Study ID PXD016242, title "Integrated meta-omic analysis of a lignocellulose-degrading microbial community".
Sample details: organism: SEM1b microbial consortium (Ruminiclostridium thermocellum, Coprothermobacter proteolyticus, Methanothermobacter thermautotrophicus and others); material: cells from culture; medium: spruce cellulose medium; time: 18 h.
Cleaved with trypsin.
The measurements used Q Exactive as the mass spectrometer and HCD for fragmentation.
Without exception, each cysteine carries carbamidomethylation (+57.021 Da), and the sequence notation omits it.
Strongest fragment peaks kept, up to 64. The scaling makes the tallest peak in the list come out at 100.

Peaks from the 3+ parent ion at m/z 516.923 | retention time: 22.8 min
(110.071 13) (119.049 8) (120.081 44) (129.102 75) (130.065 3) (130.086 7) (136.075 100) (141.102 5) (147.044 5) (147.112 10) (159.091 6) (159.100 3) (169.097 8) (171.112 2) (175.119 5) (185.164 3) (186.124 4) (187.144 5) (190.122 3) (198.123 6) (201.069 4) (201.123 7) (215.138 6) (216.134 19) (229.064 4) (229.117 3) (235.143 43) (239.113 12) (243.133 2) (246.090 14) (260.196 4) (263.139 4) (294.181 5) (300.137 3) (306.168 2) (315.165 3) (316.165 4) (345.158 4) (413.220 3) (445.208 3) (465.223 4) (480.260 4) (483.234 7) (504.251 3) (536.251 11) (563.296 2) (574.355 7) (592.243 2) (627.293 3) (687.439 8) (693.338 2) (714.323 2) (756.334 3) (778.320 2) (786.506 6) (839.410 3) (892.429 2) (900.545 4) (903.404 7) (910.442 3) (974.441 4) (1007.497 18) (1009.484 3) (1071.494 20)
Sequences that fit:
  YVSKPAFEM[Oxidation]WFK	confident, 99%
Modified residues: oxidation on M9
Chemical formula: C76H105N15O18S
Monoisotopic mass: 1547.7483 Da
Source protein: Chromosomal replication initiator protein DnaA (dnaA, B5Y6N7)
Residues the ladder does not order: Y1-V2, S3-K4
Explained peaks: 147.11 y1, 294.18 y2, 480.26 y3, 627.29 y4, 756.33 y5, 903.40 y6, 974.44 y7, 1071.49 y8, 536.25 y8^2, 263.14 b2, 129.10 y1-H2O, 130.09 y1-NH3, 563.30 y4-CH4SO, 839.41 y6-CH4SO, 910.44 y7-CH4SO, 1007.50 y8-CH4SO, 504.25 y8-CH4SO^2, 315.17 b6-NH3^2, 235.14 a2, 141.10 internal PA-CO, 169.10 internal PA, 198.12 internal SK-H2O, 216.13 internal SK, 316.17 internal PAF, 445.21 internal PAFE, 592.24 internal PAFEM[Oxidation], 778.32 internal PAFEM[Oxidation]W, 120.08 immonium F, 136.08 immonium Y, 159.09 immonium W